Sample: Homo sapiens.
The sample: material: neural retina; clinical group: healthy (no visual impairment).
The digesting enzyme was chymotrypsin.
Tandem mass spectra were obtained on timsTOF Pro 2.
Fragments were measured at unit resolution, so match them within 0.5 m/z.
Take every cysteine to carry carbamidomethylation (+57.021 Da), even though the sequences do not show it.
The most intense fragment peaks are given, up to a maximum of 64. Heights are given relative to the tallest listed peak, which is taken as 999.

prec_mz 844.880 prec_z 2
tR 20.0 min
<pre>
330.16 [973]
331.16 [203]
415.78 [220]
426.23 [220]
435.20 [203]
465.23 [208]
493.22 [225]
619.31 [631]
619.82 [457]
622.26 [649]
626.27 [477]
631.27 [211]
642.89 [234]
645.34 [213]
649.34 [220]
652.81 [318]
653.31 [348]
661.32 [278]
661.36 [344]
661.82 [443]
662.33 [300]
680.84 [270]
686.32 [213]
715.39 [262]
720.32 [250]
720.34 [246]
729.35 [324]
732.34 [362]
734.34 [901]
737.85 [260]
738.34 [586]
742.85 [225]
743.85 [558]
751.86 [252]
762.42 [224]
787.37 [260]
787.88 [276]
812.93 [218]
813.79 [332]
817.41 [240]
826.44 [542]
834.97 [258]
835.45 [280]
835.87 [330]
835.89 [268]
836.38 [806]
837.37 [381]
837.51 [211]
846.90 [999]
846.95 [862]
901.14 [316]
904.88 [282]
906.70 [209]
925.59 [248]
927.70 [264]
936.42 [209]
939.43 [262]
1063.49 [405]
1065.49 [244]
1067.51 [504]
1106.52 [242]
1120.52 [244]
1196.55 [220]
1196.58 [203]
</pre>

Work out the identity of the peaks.
| m/z | ion |
|---|---|
| 626.27 | y5 |
| 939.43 | y8 +NAK |
| 1067.51 | y9 +K |
| 1196.55 | y10 +E |
| 737.85 | y12 2+ +DY |
| 787.37 | y13 2+ +V |
| 330.16 | b3 +DVD |
| 493.22 | b4 +Y |
| 622.26 | b5 +E |
| 1063.49 | b9 |
| 1120.52 | b10 +G |
| 661.36 | b12 2+ +SN |
| 742.85 | b13 2+ +Y |
| 732.34 | b6-H2O |
| 465.23 | a4 or y3-NH3 |
| 835.87 | prec-H2O 2+ |

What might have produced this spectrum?
DVDYEKNAKGSNYW
Posterior probability: 0.99

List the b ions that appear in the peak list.
b3, b4, b5, b9, b10, b12 and b13.

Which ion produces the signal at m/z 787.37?
That peak, m/z 787.37, is y13 2+: the last 13 residues (VDYEKNAKGSNYW), charge 2+.